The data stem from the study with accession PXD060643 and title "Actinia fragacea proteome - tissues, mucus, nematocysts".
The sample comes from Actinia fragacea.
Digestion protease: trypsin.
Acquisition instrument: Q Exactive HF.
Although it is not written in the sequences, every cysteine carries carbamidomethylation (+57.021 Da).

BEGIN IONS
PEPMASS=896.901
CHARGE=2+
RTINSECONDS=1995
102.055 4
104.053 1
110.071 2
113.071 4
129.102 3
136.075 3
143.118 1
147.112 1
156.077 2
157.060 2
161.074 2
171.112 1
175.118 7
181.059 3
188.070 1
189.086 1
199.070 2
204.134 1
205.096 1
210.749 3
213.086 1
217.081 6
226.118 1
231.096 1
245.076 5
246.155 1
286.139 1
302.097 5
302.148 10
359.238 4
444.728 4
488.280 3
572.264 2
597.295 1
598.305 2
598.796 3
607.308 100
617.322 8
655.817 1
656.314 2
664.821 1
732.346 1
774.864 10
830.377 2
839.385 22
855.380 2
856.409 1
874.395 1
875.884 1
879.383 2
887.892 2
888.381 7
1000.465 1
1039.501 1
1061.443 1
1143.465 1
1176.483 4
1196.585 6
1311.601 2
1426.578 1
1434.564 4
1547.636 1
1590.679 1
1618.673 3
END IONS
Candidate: DEGYDPVERDEEIAR 0.99
Modified residues: none
Explained intensity: 79%
Cleavages seen: 12 of 14
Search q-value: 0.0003
Protein: Nucleobindin-2-like (LOC116300255, A0A6P8IEY0)
Position in protein: 267-281
Fragment matches: {"y1 +R": 175.118, "y2 +A": 246.155, "y3 +I": 359.238, "y4 +E": 488.280, "y5 +E": 617.322, "y6 +D": 732.346, "y7(2+) +R": 444.728, "y10(2+) +PVE": 607.308, "y11(2+) +D": 664.821, "y13(2+) +GY": 774.864, "y14(2+) +E": 839.385, "b2 +DE": 245.076, "b3 +G": 302.097, "b9": 1061.443, "b10 +D": 1176.483, "b12 +EE": 1434.564, "b13 +I": 1547.636, "b14 +A": 1618.673, "y8-17": 1000.465, "y10-17": 1196.585, "y10-18(2+)": 598.305, "y10-17(2+)": 598.796, "y11-17": 1311.601, "y11-18(2+)": 655.817, "y11-17(2+)": 656.314, "y14-18(2+)": 830.377, "a2": 217.081, "a14": 1590.679, "parent-18(2+)": 887.892, "parent-17(2+)": 888.381, "internal DP": 213.086, "internal PVERD": 597.295, "imm E": 102.055, "imm Y": 136.075}